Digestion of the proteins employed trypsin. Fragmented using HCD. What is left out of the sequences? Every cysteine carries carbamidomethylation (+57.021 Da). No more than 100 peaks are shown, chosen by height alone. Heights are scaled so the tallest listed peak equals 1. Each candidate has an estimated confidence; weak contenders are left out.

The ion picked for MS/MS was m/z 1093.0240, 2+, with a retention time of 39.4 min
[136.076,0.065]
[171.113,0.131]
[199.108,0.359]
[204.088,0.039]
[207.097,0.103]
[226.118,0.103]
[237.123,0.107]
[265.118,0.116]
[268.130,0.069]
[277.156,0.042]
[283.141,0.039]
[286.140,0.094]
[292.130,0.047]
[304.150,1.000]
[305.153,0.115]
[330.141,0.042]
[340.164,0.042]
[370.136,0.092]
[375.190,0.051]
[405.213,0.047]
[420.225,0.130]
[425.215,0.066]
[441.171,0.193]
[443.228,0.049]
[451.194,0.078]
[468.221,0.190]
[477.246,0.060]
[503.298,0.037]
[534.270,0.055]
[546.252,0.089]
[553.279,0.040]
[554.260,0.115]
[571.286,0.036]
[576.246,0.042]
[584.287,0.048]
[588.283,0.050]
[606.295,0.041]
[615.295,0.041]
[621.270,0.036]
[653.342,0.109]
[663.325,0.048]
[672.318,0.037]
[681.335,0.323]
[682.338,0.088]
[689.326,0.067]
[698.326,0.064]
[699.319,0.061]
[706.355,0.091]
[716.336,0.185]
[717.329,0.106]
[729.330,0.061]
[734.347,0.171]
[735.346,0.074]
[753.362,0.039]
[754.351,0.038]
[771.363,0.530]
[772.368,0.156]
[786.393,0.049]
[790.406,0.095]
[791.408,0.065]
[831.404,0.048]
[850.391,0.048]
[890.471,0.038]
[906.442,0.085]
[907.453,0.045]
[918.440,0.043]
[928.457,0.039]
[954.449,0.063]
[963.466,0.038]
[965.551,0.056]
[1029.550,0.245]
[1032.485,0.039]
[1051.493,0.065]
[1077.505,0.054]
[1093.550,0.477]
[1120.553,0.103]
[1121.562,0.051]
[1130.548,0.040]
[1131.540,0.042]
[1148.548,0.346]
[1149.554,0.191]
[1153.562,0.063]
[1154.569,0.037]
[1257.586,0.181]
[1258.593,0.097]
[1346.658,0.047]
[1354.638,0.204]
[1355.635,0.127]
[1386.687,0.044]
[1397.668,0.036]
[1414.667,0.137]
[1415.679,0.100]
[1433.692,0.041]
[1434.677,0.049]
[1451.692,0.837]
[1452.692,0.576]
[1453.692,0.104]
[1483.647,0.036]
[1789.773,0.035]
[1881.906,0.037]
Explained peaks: y3 = 304.15, y17 = 1451.69, y17 13C = 1452.69, y9 = 771.36, internal PT = 199.11, y16 = 1354.64, internal PQGGGA = 468.22, b8-H2O = 716.34, y15 = 1257.59, b8 = 734.35, y9 13C = 772.37, b16 = 1414.67, internal PT-CO = 171.11, internal PPPGA = 420.23, y16 13C = 1355.64, y3 13C = 305.15, b8-NH3 = 717.33, y17 13C2 = 1453.69, y2 = 207.10, internal PQ = 226.12, b16 13C = 1415.68, y15 13C = 1258.59, y3-H2O = 286.14, a8 = 706.36, y7 = 546.25, b8 13C = 735.35, imm Y = 136.08, b13 = 1153.56, internal PPPGAG = 477.25, y4 = 375.19, b6-H2O = 588.28, y17-NH3 = 1434.68, b9 = 831.40, b3 = 405.21, internal YQ = 292.13, a16 = 1386.69, y10 = 918.44, b2 = 277.16, internal QGSG = 330.14, internal PQGG = 340.16, y17-H2O = 1433.69, b6 = 606.30, internal PQG = 283.14, y12 = 1032.49, y9-H2O = 753.36, b10 = 928.46, b22 = 1881.91, b13 13C = 1154.57, b16-NH3 = 1397.67
Interpretation: LYQGSGGAPPPGAGGFPQGGGAPTS
Estimated probability: 0.99
Alternatives: n/a
Modifications: none
Share of listed intensity explained: 61%
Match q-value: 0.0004